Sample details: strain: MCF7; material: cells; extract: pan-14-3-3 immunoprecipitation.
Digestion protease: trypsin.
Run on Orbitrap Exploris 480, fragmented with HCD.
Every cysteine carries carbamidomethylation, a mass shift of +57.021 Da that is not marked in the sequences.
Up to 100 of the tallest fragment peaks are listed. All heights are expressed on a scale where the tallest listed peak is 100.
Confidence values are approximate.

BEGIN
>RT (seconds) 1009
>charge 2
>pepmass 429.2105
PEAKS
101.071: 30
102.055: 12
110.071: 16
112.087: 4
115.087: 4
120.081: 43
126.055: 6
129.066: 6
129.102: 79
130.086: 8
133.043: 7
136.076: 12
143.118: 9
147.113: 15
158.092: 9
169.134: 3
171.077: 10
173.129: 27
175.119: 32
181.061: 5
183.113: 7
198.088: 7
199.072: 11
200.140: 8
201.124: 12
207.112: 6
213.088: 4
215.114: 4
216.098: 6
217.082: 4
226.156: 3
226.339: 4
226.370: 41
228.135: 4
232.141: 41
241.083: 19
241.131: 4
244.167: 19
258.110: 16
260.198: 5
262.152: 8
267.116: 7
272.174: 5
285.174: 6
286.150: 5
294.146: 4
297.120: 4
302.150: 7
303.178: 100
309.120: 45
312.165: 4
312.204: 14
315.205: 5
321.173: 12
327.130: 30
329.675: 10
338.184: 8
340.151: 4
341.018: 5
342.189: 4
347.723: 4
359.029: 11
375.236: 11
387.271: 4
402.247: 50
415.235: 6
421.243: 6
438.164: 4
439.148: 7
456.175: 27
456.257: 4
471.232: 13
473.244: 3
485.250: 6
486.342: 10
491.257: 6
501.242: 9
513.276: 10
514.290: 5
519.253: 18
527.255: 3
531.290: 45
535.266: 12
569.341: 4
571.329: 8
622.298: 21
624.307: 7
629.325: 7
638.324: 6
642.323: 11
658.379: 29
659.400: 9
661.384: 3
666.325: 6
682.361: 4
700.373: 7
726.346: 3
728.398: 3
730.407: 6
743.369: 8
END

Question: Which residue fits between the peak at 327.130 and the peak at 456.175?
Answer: Observed difference: 129.045. Matching residue: glutamate (E). Residue mass: 129.043.

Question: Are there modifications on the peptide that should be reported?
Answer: Yes, as follows: cyclisation to pyroglutamate on the N-terminus.

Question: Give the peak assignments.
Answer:
m/z 175.119: y1
m/z 232.141: y2
m/z 303.178: y3
m/z 402.247: y4
m/z 531.290: y5
m/z 199.072: b2
m/z 327.130: b3
m/z 456.175: b4
m/z 158.092: y1-NH3
m/z 215.114: y2-NH3
m/z 286.150: y3-NH3
m/z 513.276: y5-H2O
m/z 642.323: y6-NH3
m/z 321.173: y6-H2O++
m/z 181.061: b2-H2O
m/z 309.120: b3-H2O
m/z 438.164: b4-H2O
m/z 439.148: b4-NH3
m/z 171.077: a2
m/z 228.135: internal VAG
m/z 101.071: Q immonium
m/z 102.055: E immonium
m/z 112.087: R-NH3 immonium

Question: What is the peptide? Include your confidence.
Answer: [Gln->pyro-Glu]-QSQEVAGR, secure, 99%

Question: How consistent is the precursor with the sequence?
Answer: The computed m/z is 429.2092; the error is therefore +3.0 ppm.

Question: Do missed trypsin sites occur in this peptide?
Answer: None were missed.

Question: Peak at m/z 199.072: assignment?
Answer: m/z 199.072 is labelled b2, which refers to the first 2 residues (QS), charge 1+.